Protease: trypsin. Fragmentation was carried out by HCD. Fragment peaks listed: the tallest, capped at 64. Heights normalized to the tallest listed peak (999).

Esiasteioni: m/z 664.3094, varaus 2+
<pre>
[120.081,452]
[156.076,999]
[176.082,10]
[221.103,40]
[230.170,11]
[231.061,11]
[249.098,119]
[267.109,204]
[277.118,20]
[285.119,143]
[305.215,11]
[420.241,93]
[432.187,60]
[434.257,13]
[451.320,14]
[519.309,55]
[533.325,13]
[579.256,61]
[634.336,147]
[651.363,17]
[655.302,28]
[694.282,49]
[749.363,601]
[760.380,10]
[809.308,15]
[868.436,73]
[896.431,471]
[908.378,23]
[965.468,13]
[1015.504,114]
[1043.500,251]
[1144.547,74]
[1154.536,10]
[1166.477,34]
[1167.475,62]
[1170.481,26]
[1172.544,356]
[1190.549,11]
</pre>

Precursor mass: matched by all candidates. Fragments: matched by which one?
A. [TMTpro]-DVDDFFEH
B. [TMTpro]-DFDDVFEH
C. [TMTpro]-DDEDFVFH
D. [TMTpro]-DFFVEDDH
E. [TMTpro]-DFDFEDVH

Answer: A, [TMTpro]-DVDDFFEH. Compare the matched b and y ions: 14 for A, 8 for B, 4 for C, 4 for D and 4 for E.

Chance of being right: 99%
Identified fragments:
156.076 y1 +H
285.119 y2 +E
432.187 y3 +F
579.256 y4 +F
694.282 y5 +D
809.308 y6 +D
908.378 y7 +V
420.241 b1 +[TMTpro]-D
519.309 b2 +V
634.336 b3 +D
749.363 b4 +D
896.431 b5 +F
1043.500 b6 +F
1172.544 b7 +E
267.109 y2-H2O
1154.536 b7-H2O
868.436 a5
1015.504 a6
1144.547 a7
655.302 p-H2O^2+
231.061 internal-DD
277.118 internal-FE
120.081 imm. F
305.215 intact tag